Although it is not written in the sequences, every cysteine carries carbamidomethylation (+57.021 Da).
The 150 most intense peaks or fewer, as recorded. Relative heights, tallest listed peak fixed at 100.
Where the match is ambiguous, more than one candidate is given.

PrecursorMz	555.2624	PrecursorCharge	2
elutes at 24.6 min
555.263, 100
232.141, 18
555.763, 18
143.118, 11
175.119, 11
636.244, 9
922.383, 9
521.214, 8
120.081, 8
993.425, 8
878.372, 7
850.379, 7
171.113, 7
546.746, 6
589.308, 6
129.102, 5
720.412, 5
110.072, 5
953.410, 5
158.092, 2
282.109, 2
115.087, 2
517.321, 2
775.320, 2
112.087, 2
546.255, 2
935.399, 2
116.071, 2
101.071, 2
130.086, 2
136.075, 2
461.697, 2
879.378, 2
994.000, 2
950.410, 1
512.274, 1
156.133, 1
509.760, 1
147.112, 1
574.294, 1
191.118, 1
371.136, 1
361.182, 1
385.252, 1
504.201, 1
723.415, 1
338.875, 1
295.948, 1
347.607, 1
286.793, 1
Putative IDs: {"VAFRDCEGR": "99%"}
Mods: only the fixed ones
Molecular formula: C45H72N16O15S
Calculated monoisotopic mass: 1108.5084 Da
Precursor mass error: +1.7 ppm
Bond coverage: 6 of 8
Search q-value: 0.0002
Source protein: Fascin (FSCN1, Q16658)
Residues: 221-229
Neutral mass: 1108.510 Da
Assignments: 112.09 (R-NH3 immonium), 120.08 (F immonium), 143.12 (a2), 158.09 (y1-NH3), 171.11 (b2), 175.12 (y1), 232.14 (y2), 361.18 (y3), 461.70 (y7-NH3 2+), 521.21 (y4), 546.26 (precursor-H2O 2+), 546.75 (precursor-NH3 2+), 555.26 (precursor 2+), 555.76 (precursor 2+ isotope), 589.31 (b5), 636.24 (y5), 775.32 (y6-NH3), 878.37 (b7), 879.38 (b7 isotope), 922.38 (y7-NH3), 935.40 (b8), 993.43 (y8-NH3)

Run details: Sample from Homo sapiens. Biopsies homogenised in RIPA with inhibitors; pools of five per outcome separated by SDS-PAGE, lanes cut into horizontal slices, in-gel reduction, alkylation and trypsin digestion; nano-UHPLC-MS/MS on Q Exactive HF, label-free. Sample conditions: run type: fraction series; material: kidney cortex biopsy, pooled; fraction: gel slice 13. Digest: trypsin. Instrument = Q Exactive HF.